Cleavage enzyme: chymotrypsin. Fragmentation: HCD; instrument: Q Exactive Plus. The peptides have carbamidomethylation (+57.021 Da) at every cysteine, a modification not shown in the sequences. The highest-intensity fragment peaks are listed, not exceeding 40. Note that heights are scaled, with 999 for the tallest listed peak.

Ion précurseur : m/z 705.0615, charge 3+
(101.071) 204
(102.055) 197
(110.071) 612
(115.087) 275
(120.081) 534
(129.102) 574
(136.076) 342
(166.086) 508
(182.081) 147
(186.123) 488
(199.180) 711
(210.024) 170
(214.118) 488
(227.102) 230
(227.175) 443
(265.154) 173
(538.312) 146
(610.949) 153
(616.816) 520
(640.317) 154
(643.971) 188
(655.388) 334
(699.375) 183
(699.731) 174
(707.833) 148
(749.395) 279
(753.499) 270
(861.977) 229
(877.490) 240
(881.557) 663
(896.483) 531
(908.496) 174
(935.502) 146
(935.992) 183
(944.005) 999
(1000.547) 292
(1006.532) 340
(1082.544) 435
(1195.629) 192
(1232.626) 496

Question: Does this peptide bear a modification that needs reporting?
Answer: No modifications to list.

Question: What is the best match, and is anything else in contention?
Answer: LLAVRSIQPEEKERIGQF (99%)

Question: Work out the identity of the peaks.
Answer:
Imm-Q	101.071
Imm-E	102.055
Imm-F	120.081
y1	166.086
a2	199.180
internal-PE	227.102
b2	227.175
y10^2	616.816
y6	749.395
b7	753.499
y7	877.490
b8	881.557
y15^2	908.496
y16-17^2	935.502
y16^2	944.005
y17^2	1000.547
y8	1006.532
y10	1232.626